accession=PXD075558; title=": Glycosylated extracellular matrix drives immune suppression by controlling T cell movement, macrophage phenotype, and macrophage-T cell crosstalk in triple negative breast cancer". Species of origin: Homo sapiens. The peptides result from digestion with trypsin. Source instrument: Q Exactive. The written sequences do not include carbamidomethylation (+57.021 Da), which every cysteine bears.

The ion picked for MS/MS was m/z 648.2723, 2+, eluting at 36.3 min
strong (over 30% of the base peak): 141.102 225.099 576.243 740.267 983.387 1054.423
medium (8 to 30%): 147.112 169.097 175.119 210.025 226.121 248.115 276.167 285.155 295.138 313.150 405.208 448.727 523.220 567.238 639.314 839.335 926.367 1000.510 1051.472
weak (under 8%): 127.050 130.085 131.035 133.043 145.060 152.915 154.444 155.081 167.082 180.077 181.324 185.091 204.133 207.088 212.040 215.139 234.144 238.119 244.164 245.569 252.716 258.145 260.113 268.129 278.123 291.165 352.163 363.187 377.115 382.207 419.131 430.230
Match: GSPAGSVGCCSEK (prob. 0.99)
Formula: C49H82N16O21S2; Theoretical neutral mass: 1294.5282 Da; Bond coverage: 9 of 12; Protein match: Desmocollin-3 (DSC3, Q14574); Residues: 858-870; Protein's organism: Homo sapiens; Neutral mass: 1294.530 Da
Peak assignments: {"147.112": "y1 +K", "363.187": "y3 +SE", "523.220": "y4 +C", "740.267": "y6 +GC", "839.335": "y7 +V", "926.367": "y8 +S", "983.387": "y9 +G", "1054.423": "y10 +A", "576.243": "y11^2+ +P", "145.060": "b2 +GS", "313.150": "b4 +PA", "130.085": "y1-NH3", "258.145": "y2-H2O", "567.238": "y11-H2O^2+", "127.050": "b2-H2O", "295.138": "b4-H2O", "352.163": "b5-H2O", "285.155": "a4", "141.102": "internal-PA-CO", "167.082": "internal-SP-H2O", "169.097": "internal-PA", "185.091": "internal-SP", "133.043": "imm C(cam)"}